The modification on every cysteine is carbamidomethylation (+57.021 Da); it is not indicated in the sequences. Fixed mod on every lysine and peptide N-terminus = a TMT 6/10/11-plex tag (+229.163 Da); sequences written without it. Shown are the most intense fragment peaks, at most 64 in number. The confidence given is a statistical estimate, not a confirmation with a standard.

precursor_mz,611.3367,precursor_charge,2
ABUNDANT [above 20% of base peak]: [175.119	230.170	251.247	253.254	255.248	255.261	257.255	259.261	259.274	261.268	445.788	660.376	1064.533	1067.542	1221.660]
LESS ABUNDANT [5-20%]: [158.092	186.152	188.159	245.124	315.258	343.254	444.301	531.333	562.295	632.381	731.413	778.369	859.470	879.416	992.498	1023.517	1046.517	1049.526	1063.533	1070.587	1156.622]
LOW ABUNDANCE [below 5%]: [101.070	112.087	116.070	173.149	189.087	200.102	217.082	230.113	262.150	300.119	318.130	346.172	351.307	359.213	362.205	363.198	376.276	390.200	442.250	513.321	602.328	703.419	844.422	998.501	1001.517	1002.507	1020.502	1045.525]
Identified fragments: 101.070 -> imm(Q); 112.087 -> imm(R-17); 158.092 -> y1-17; 175.119 -> y1; 230.170 -> whole tag; 245.124 -> y2-17; 262.150 -> y2; 315.258 -> a1; 343.254 -> b1; 346.172 -> y6^2+; 363.198 -> y3; 444.301 -> b2; 513.321 -> b3-18; 531.333 -> b3; 562.295 -> y5; 602.328 -> prec-18^2+; 632.381 -> a4; 660.376 -> b4; 703.419 -> a5; 731.413 -> b5; 778.369 -> y7; 859.470 -> b6; 879.416 -> y8; 1221.660 -> prec
ID: LTSEAQTSR
P(correct): 0.99
PTMs: only the fixed ones; Elemental formula: C47[13C]4H89N14[15N]O19; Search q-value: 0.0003; Protein: Structural maintenance of chromosome 4 (MGAL_10B012263, A0A8B6ED05); Taxon: Mytilus galloprovincialis

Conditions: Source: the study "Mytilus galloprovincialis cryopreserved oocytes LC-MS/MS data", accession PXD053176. The biological source of the sample is Mytilus galloprovincialis. Sample conditions: material: oocytes; multiplexed conditions: seawater control, DMSO 1.5 M, ethylene glycol 1.5 M, each cryoprotectant with flash freezing or monitored slow freezing; fraction: 3. The proteins underwent trypsin digestion. The mass spectrometer used for acquisition was LTQ Orbitrap Elite.